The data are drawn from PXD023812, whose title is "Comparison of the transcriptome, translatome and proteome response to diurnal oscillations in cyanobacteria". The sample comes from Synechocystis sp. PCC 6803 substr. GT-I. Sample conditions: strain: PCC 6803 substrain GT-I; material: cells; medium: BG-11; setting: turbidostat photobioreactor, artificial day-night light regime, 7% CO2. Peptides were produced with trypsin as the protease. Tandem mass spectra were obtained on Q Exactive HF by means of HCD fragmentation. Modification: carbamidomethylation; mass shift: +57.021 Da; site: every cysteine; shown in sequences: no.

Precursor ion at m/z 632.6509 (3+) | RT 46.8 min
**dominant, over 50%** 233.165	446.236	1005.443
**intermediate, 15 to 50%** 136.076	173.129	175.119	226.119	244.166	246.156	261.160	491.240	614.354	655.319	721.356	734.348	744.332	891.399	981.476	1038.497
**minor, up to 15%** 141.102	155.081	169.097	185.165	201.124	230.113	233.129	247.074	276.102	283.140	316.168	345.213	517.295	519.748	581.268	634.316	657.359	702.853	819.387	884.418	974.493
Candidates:
- IFPAPQGFGPYGM[Oxidation]TATPK [0.99]
Mods: oxidation on M13; Chemical formula: C89H130N20O24S; Calculated monoisotopic mass: 1894.9288 Da; Error: +1.1 ppm; Explained intensity: 55%; Source protein: Virginiamycin B lyase (sll0173, Q55557); Precursor neutral mass: 1894.931 Da; Order not fixed by the main ion series: I1-F2, P3-A4, P5-F8, G12-M13, T14-A15, P17-K18
Peak identities: 136.076 [imm Y] | 141.102 [internal PA-CO] | 155.081 [internal GP] | 169.097 [internal PA] | 226.119 [internal PQ] | 233.165 [a2] | 244.166 [y2] | 261.160 [b2] | 283.140 [internal PQG] | 316.168 [internal FPA] | 345.213 [y3] | 491.240 [y9^2+] | 517.295 [y5] | 519.748 [y10^2+] | 657.359 [y7-CH4SO] | 721.356 [y7] | 734.348 [y14^2+] | 884.418 [y8] | 974.493 [y10-CH4SO] | 981.476 [y9] | 1038.497 [y10]